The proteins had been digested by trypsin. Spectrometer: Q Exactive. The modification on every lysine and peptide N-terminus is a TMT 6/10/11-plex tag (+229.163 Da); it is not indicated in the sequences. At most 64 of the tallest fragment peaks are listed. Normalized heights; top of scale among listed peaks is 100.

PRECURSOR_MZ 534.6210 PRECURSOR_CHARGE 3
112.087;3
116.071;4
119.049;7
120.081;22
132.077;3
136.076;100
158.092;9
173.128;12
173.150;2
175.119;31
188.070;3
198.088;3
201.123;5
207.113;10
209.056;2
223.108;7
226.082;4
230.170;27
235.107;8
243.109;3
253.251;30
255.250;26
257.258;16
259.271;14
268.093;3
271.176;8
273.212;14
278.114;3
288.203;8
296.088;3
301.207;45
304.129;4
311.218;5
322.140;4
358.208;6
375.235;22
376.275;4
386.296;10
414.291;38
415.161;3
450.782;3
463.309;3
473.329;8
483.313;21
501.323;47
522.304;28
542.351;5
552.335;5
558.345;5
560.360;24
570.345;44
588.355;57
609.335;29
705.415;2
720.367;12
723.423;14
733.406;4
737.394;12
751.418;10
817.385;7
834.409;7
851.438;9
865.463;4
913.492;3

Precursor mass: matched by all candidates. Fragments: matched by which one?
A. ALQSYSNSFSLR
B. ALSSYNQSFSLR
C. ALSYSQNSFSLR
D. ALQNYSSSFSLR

(B)

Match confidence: very strong
Peak annotations:
112.087 → immonium R-17
120.081 → immonium F
136.076 → immonium Y
158.092 → y1-17
173.128 → int. LS-28
175.119 → y1
201.123 → int. LS
207.113 → int. SF-28
230.170 → cleaved tag
235.107 → int. SF
243.109 → int. NQ
271.176 → y2-17
273.212 → a1
278.114 → int. YN
288.203 → y2
301.207 → b1
304.129 → int. SFS-18
322.140 → int. SFS
358.208 → y3-17
375.235 → y3
386.296 → a2
414.291 → b2
473.329 → a3
483.313 → b3-18
501.323 → b3
522.304 → y4
560.360 → a4
570.345 → b4-18
588.355 → b4
609.335 → y5
720.367 → y6-17
723.423 → a5
733.406 → b5-18
737.394 → y6
751.418 → b5
834.409 → y7-17
851.438 → y7
865.463 → b6